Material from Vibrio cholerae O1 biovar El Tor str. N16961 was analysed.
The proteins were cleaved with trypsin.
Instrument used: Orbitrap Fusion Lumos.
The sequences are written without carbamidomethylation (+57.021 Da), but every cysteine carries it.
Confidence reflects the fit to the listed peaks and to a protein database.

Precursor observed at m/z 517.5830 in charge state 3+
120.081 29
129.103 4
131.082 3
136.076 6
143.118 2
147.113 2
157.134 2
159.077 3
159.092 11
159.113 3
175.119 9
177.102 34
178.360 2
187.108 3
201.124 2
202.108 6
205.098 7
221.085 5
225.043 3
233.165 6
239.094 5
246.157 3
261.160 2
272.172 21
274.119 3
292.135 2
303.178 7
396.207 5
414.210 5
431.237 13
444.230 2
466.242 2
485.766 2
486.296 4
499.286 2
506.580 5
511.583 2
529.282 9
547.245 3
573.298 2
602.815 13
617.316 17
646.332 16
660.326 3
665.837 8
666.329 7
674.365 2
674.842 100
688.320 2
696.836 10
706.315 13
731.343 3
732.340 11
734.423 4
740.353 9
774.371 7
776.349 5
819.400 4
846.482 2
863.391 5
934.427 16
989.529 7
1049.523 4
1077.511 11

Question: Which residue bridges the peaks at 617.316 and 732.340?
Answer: The gap amounts to 115.024; the matching residue is aspartate (D) at residue mass 115.027.

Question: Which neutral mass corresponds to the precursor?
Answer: 1549.727 Da, the result of (m/z minus 1.00728) times 3.

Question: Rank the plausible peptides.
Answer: {"ASFREDLDWQQR": "99%"}

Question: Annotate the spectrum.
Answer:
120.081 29 Imm-F
129.103 4 unknown
131.082 3 a2
136.076 6 unknown
143.118 2 unknown
147.113 2 unknown
157.134 2 unknown
159.077 3 b2
159.092 11 Imm-W
159.113 3 unknown
175.119 9 y1
177.102 34 unknown
178.360 2 unknown
187.108 3 unknown
201.124 2 unknown
202.108 6 unknown
205.098 7 unknown
221.085 5 unknown
225.043 3 unknown
233.165 6 unknown
239.094 5 unknown
246.157 3 unknown
261.160 2 unknown
272.172 21 unknown
274.119 3 unknown
292.135 2 unknown
303.178 7 y2
396.207 5 unknown
414.210 5 y3-17
431.237 13 y3
444.230 2 unknown
466.242 2 unknown
485.766 2 unknown
486.296 4 unknown
499.286 2 unknown
506.580 5 unknown
511.583 2 p-18^3
529.282 9 unknown
547.245 3 unknown
573.298 2 unknown
602.815 13 unknown
617.316 17 y4
646.332 16 unknown
660.326 3 unknown
665.837 8 unknown
666.329 7 unknown
674.365 2 unknown
674.842 100 unknown
688.320 2 y10-17^2
696.836 10 y10^2
706.315 13 b6
731.343 3 y11-18^2
732.340 11 y5
734.423 4 unknown
740.353 9 y11^2
774.371 7 unknown
776.349 5 unknown
819.400 4 b7
846.482 2 unknown
863.391 5 unknown
934.427 16 b8
989.529 7 unknown
1049.523 4 unknown
1077.511 11 unknown

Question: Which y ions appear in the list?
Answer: y1, y2, y3, y4, y5, y10 and y11.

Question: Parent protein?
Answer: Uncharacterized protein (VC_1492, Q9KRZ1), residues 1530 to 1541.

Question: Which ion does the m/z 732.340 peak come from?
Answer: m/z 732.340 represents y5, namely the last 5 residues (DWQQR), charge 1+.